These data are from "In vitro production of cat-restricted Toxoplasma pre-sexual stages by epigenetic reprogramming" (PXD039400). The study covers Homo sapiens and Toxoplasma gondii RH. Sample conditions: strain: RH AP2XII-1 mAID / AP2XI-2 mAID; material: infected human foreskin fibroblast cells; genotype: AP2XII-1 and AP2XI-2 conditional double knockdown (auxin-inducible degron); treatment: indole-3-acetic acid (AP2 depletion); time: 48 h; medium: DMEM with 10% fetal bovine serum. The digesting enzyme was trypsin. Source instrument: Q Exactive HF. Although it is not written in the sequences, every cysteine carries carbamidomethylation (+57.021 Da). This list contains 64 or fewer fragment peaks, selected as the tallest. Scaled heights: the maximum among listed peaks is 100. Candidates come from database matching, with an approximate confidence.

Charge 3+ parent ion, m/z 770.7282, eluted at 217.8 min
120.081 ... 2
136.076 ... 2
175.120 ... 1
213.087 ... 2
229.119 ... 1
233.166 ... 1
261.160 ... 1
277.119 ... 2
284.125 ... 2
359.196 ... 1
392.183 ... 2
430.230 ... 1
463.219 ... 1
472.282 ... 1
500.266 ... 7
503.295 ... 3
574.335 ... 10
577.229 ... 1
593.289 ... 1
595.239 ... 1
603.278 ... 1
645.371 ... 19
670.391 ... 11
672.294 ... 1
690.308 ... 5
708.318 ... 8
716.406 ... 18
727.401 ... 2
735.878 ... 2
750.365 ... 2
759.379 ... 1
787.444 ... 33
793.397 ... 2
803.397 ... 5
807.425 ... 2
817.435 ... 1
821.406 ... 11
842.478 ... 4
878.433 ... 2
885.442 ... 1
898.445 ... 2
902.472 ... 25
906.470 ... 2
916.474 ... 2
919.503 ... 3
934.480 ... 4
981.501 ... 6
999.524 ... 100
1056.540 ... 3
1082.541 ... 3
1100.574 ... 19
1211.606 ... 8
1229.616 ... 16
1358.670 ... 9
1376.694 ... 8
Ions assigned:
175.120 → y1
503.295 → y4
574.335 → y5
645.371 → y6
716.406 → y7
787.444 → y8
902.472 → y9
999.524 → y10
500.266 → y10(2+)
1100.574 → y11
1229.616 → y12
1376.694 → y13
229.119 → b2
392.183 → b3
463.219 → b4
708.318 → b7
821.406 → b8
885.442 → y9-NH3
1211.606 → y12-H2O
1358.670 → y13-H2O
690.308 → b7-H2O
803.397 → b8-H2O
916.474 → b9-H2O
213.087 → int. PD
233.166 → int. LF-CO
261.160 → int. LF
277.119 → int. FE
284.125 → int. PDA
359.196 → int. SSAI
120.081 → F immonium
136.076 → Y immonium
Match: LDYASSAILFETPDAAAANTLR
Probability: 99%
Also possible: none
Mods: none | Molecular formula: C102H160N26O35 | Calculated monoisotopic mass: 2309.1539 Da | Precursor mass error: +3.8 ppm | Explained intensity: 84% | Bond coverage: 16 of 21 | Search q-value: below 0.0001 | Taxon: Toxoplasma gondii | Measured neutral mass: 2309.163 Da | Residues whose order the peaks leave open: L1-D2, S5-A7, N19-L21